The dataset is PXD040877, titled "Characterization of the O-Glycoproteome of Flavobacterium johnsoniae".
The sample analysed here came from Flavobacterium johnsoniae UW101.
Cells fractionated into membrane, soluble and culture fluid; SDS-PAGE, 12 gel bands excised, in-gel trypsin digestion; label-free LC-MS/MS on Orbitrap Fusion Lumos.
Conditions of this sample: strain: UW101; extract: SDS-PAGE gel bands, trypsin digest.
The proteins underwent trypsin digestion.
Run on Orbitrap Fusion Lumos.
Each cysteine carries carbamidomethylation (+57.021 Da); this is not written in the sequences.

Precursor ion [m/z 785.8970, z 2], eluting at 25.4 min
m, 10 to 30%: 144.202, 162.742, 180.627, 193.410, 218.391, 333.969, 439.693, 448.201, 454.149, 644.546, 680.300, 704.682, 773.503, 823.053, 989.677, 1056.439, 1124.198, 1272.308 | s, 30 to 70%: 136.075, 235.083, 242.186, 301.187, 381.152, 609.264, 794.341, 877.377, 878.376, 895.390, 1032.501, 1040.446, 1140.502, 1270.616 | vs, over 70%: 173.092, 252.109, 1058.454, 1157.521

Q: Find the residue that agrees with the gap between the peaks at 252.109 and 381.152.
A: Observed difference: 129.043. Matching residue: glutamate (E). Residue mass: 129.043.

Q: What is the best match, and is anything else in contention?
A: NHEVEANTYVLKPG (0.99)

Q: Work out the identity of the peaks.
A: immonium Y at 136.075 | y2 at 173.092 | b2-NH3 at 235.083 | internal-LK at 242.186 | b2 at 252.109 | y3 at 301.187 | b3 at 381.152 | b8++ at 448.201 | b5 at 609.264 | b6 at 680.300 | b7 at 794.341 | b8-H2O at 877.377 | b8-H2O isotope at 878.376 | b8 at 895.390 | b9-H2O at 1040.446 | b9 at 1058.454 | b10-NH3 at 1140.502 | b10 at 1157.521 | b11 at 1270.616

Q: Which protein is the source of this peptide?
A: cellulase (Fjoh_1022, A5FL64), residues 166 to 179.

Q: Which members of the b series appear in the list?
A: b2, b3, b5, b6, b7, b8, b9, b10 and b11.

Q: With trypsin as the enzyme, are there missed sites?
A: There are none.

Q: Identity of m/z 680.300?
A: It is b6 at m/z 680.300: the first 6 residues (NHEVEA), charge 1+.